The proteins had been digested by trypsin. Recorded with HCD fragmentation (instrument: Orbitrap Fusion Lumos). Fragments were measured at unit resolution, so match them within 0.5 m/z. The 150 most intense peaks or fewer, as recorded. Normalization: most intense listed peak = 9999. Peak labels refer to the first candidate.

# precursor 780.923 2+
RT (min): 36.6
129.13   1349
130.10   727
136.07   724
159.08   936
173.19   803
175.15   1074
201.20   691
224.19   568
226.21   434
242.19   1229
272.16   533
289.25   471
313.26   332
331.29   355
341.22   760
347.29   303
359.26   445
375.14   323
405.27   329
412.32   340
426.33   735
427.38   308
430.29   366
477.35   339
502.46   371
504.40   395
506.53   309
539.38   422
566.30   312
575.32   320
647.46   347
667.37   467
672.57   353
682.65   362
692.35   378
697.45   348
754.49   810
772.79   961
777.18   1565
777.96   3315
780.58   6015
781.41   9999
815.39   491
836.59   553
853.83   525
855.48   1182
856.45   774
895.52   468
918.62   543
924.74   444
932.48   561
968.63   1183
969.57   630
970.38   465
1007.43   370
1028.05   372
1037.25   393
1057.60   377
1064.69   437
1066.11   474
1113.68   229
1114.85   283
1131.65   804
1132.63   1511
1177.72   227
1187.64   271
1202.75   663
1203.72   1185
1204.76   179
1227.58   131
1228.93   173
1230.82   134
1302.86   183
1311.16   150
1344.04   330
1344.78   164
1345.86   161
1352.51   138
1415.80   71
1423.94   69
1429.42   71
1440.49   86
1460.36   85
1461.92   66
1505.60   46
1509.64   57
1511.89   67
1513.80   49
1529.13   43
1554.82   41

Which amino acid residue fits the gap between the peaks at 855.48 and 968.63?
For a gap of 113.15, the match is leucine or isoleucine (L/I), with residue mass 113.08.

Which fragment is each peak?
y3 +AAK = 289.25, y4 +H = 426.33, y5 +L = 539.38, y6 +Q = 667.37, y7 +S = 754.49, y8 +T = 855.48, y9 +L = 968.63, y10 +Y = 1131.65, y10++ = 566.30, y11 +A = 1202.75, b2 +AS = 159.08, b4 +TV = 359.26, b5 +A = 430.29, b13++ = 672.57, y1-H2O = 129.13, y2-NH3 = 201.20, y3-NH3 = 272.16, y10-H2O = 1113.68, b3-H2O = 242.19, b4-H2O = 341.22, b5-H2O = 412.32, b6-H2O = 575.32, a4 = 331.29, immonium Y = 136.07, y8 iso1 = 856.45, y9 iso1 = 969.57

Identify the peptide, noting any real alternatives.
ASTVAYLTSQLHAAK
Estimated probability: 99%